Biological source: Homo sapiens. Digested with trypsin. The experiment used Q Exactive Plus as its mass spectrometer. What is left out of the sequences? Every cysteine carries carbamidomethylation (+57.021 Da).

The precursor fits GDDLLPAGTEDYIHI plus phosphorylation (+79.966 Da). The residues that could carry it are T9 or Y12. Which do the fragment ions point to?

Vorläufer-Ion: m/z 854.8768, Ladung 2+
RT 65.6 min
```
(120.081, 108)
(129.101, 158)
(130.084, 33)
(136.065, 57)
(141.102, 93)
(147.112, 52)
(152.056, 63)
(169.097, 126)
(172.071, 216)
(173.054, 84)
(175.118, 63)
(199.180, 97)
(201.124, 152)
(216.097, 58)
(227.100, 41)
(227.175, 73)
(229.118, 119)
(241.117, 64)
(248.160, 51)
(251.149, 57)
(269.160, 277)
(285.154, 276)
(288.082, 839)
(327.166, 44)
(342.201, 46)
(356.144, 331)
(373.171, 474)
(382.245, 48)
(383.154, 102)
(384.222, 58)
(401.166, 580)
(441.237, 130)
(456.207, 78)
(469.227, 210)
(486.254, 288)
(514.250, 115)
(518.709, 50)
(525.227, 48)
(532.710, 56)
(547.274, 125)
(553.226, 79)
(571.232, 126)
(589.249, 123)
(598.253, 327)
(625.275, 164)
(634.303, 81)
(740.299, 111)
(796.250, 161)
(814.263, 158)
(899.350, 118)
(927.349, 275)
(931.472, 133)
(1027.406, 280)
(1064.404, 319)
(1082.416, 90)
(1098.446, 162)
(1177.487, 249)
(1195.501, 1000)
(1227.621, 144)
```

Position of the modification: Y12. Written out: GDDLLPAGTEDY[+79.9663]IHI. Y12 fits y4 at 625.275 and y5 at 740.299; the alternative, T9, fails to.

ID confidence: confident
Assignments:
141.102	int PA-CO
169.097	int PA
173.054	b2
199.180	int LL-CO
201.124	int DL-CO
227.175	int LL
229.118	int DL
251.149	y2-H2O
269.160	y2
288.082	b3
327.166	int PAGT
342.201	int DLL
373.171	a4
382.245	y3
383.154	b4-H2O
401.166	b4
456.207	int PAGTE
486.254	a5
514.250	b5
571.232	int PAGTED
589.249	y10-H2O 2+
598.253	y10 2+
625.275	y4
740.299	y5
1027.406	y8
1098.446	y9
1177.487	y10-H2O
1195.501	y10